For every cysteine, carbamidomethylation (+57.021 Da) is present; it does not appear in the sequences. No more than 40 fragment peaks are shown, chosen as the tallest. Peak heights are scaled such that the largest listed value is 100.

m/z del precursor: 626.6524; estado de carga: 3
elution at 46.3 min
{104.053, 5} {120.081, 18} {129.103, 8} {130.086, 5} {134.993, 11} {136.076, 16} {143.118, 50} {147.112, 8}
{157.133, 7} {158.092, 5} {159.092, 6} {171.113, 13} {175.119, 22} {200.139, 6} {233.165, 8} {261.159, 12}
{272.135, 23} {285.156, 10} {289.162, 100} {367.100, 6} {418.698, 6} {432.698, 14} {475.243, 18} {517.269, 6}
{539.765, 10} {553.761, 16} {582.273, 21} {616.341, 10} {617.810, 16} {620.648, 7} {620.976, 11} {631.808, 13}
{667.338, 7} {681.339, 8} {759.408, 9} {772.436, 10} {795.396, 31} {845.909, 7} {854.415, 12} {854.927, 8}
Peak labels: y1 at 175.119; y2 at 289.162; y4 at 517.269; y5 at 616.341; y7 at 772.436; y15^2 at 854.415; b2 at 171.113; b3 at 285.156; y1-NH3 at 158.092; y2-NH3 at 272.135; y15-NH3^2 at 845.909; a2 at 143.118; parent-H2O^3 at 620.648; parent-NH3^3 at 620.976
Putative IDs:
* GINILNSNLEGVVIDNR + a calcium ion in place of two protons (+37.947 Da) (site open) | tentative
Observed mass: 1876.935 Da

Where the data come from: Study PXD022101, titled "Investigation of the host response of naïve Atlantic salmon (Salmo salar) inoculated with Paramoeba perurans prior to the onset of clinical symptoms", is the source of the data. Species sampled: Salmo salar. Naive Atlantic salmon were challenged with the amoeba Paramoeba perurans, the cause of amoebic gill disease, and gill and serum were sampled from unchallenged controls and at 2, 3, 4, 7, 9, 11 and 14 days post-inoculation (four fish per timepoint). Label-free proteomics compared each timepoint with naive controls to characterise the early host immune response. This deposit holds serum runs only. Recorded for this sample: material: blood serum. The proteins had been digested by trypsin. Note that the data were acquired on Q Exactive with HCD fragmentation.